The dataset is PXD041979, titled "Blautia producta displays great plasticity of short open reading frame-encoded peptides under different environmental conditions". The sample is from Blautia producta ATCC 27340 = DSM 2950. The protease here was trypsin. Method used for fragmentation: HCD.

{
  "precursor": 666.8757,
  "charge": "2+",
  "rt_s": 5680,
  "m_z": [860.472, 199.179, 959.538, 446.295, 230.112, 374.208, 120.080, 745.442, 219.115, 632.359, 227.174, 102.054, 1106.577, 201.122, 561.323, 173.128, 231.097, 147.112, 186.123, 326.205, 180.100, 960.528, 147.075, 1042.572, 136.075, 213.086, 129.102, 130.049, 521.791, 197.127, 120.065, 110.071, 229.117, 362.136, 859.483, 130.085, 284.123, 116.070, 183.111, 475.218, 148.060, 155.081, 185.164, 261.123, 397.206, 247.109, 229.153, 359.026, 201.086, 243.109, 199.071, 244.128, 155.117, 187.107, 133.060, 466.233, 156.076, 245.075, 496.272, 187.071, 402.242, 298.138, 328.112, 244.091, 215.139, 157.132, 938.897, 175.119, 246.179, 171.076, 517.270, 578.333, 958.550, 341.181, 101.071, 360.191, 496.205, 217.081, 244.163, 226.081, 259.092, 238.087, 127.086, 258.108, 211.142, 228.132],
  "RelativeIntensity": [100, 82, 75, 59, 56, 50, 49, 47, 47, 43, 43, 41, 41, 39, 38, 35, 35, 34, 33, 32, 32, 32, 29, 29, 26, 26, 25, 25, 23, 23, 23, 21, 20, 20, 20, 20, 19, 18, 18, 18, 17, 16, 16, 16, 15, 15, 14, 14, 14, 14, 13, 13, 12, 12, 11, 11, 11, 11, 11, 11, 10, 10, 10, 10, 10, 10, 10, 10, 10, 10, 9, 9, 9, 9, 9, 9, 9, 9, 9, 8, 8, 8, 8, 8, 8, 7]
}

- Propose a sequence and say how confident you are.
  ILM(+15.99)VDLAN(+0.98)SLVK
Certainty: 0.99

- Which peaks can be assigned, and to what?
  y8	860.472
a2	199.179
y9	959.538
y4	446.295
b3	374.208
y7	745.442
y6	632.359
b2	227.174
y10	1106.577
y5	561.323
y1	147.112
y10-CH4SO	1042.572
y1-H2O	129.102
internal M(+15.99)VD	362.136
y1-NH3	130.085
internal LM(+15.99)VD	475.218
y2-NH3	229.153
y2	246.179
internal LM(+15.99)V	360.191

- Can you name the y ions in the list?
  y1, y2, y4, y5, y6, y7, y8, y9 and y10.

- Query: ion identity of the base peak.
  m/z 860.472 is labelled y8, which refers to the last 8 residues (DLANSLVK), charge 1+.